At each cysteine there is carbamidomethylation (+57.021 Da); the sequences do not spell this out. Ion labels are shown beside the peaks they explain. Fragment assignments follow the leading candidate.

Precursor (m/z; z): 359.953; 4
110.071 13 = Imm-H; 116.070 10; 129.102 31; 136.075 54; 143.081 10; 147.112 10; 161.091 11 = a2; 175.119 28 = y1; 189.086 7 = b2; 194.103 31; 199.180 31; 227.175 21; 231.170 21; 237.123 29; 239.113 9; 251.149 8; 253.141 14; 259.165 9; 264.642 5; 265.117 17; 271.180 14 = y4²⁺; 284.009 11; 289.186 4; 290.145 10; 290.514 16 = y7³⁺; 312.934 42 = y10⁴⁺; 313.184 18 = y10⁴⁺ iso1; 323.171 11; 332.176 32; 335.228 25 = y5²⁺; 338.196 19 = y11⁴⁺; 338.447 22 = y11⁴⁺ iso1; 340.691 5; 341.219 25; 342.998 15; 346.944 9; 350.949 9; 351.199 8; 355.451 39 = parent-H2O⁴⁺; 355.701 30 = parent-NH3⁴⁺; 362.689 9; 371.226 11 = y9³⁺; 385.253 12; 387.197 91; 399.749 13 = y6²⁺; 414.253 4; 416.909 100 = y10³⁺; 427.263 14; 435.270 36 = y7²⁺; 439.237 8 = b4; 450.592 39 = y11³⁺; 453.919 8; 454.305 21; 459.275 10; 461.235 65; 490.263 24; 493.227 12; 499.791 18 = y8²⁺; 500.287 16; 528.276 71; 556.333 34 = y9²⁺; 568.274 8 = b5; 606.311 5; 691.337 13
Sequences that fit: {"STHLEAEKPLRR": "99%"}
Calculated mass: 1435.7896 Da; Explained intensity: 40%; From protein: bMERB domain-containing protein 1 (BMERB1, Q96MC5); Location: 8-19; Organism: Homo sapiens; Neutral mass: 1435.783 Da

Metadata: The sample analysed here came from Homo sapiens. Precursors were fragmented using HCD.